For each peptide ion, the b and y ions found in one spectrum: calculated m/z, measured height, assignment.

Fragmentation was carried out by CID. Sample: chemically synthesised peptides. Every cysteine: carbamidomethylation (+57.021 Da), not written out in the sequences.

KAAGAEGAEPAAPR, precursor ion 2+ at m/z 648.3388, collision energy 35
200.139;3%[b2] 271.176;5%[b3] 272.172;12%[y2] 328.198;4%[b4] 328.672;4%[b8 2+]
343.209;4%[y3] 399.235;11%[b5] 414.246;2%[y4] 511.299;100%[y5] 512.757;20%[b12 2+]
528.278;23%[b6] 584.291;3%[y13 2+] 585.299;6%[b7] 640.341;24%[y6] 656.336;6%[b8]
711.378;13%[y7] 768.400;75%[y8] 785.379;45%[b9] 897.442;45%[y9] 953.469;4%[b11]
968.480;14%[y10] 1024.506;18%[b12] 1025.501;32%[y11] 1096.538;39%[y12] 1121.559;1%[b13]
1167.575;33%[y13]

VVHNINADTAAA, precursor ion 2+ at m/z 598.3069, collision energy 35
333.177;2%[y4] 448.204;3%[y5] 482.746;5%[b9 2+] 499.239;3%[y10 2+] 518.265;55%[b10 2+]
519.241;3%[y6] 553.783;100%[b11 2+] 563.330;5%[b5] 633.284;2%[y7] 677.373;4%[b6]
748.410;8%[b7] 863.437;4%[b8] 964.485;6%[b9] 1035.522;25%[b10]

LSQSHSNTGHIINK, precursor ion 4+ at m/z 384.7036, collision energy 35
201.123;4%[b2] 244.166;1%[y4 2+] 312.695;1%[y5 2+] 350.497;2%[b10 3+] 374.240;3%[y3]
403.211;7%[y11 3+] 445.897;20%[y12 3+] 463.901;2%[b13 3+] 474.908;100%[y13 3+] 487.324;2%[y4]
492.267;3%[y9 2+] 525.242;2%[b10 2+] 604.313;5%[y11 2+]

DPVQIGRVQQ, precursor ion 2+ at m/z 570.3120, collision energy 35
213.087;5%[b2] 275.135;9%[y2] 294.167;6%[y5 2+] 312.155;29%[b3] 374.203;8%[y3]
414.738;3%[y7 2+] 433.248;1%[b8 2+] 440.214;41%[b4] 464.272;17%[y8 2+] 497.277;29%[b9 2+]
512.799;13%[y9 2+] 530.305;10%[y4] 553.298;65%[b5] 587.326;100%[y5] 610.320;7%[b6]
700.410;76%[y6] 766.421;21%[b7] 828.469;63%[y7] 865.489;47%[b8] 927.537;6%[y8]
993.548;47%[b9]

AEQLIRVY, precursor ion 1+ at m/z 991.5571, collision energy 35
329.146;10%[b3] 437.251;6%[y3] 442.230;17%[b4] 550.335;3%[y4] 555.314;9%[b5]
663.419;5%[y5] 711.415;71%[b6] 791.477;100%[y6] 810.483;32%[b7]

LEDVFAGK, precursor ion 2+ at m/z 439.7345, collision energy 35
147.113;1%[y1] 204.134;6%[y2] 243.134;100%[b2] 275.171;9%[y3] 358.161;24%[b3]
383.193;4%[y7 2+] 422.240;40%[y4] 457.229;9%[b4] 521.308;24%[y5] 604.298;4%[b5]
636.335;88%[y6] 675.335;4%[b6] 732.356;1%[b7] 765.378;43%[y7]

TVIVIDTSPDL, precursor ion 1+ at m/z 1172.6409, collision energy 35
344.182;3%[y3] 413.276;6%[b4] 431.214;1%[y4] 526.360;11%[b5] 532.261;1%[y5]
641.387;13%[b6] 647.288;10%[y6] 742.435;29%[b7] 760.372;16%[y7] 829.467;100%[b8]
859.441;7%[y8] 926.519;3%[b9] 972.525;6%[y9] 1041.546;12%[b10] 1071.593;1%[y10]

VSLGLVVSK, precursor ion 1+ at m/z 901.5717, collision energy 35
333.213;38%[y3] 357.213;11%[b4] 432.282;43%[y4] 470.297;70%[b5] 545.366;11%[y5]
569.366;100%[b6] 602.387;41%[y6] 668.434;45%[b7] 715.471;55%[y7] 755.466;14%[b8]
802.503;16%[y8]

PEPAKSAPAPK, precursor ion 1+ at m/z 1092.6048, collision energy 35
395.193;4%[b4] 412.255;11%[y4] 483.293;10%[y5] 523.287;8%[b5] 570.325;17%[y6]
610.320;2%[b6] 681.357;33%[b7] 698.420;8%[y7] 769.457;1%[y8] 778.409;2%[b8]
849.446;35%[b9] 866.509;100%[y9] 946.499;4%[b10] 995.552;2%[y10]

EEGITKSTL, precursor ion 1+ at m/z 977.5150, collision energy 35
316.114;4%[b3] 429.198;17%[b4] 448.277;39%[y4] 530.246;31%[b5] 549.324;75%[y5]
658.341;39%[b6] 662.408;5%[y6] 719.430;81%[y7] 745.373;97%[b7] 846.420;100%[b8]
848.472;31%[y8]

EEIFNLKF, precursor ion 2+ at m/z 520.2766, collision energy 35
166.086;83%[y1] 294.181;100%[y2] 391.234;33%[y6 2+] 407.265;83%[y3] 437.737;50%[b7 2+]
668.377;100%[y5] 746.372;17%[b6] 781.461;33%[y6] 874.467;33%[b7]

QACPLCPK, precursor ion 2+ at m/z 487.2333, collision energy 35
147.113;3%[y1] 200.103;6%[b2] 244.166;18%[y2] 307.670;10%[y5 2+] 360.134;8%[b3]
387.685;20%[y6 2+] 404.196;18%[y3] 423.204;5%[y7 2+] 457.186;9%[b4] 517.280;3%[y4]
570.270;6%[b5] 614.333;100%[y5] 730.301;19%[b6] 774.364;13%[y6] 827.354;10%[b7]
845.401;3%[y7]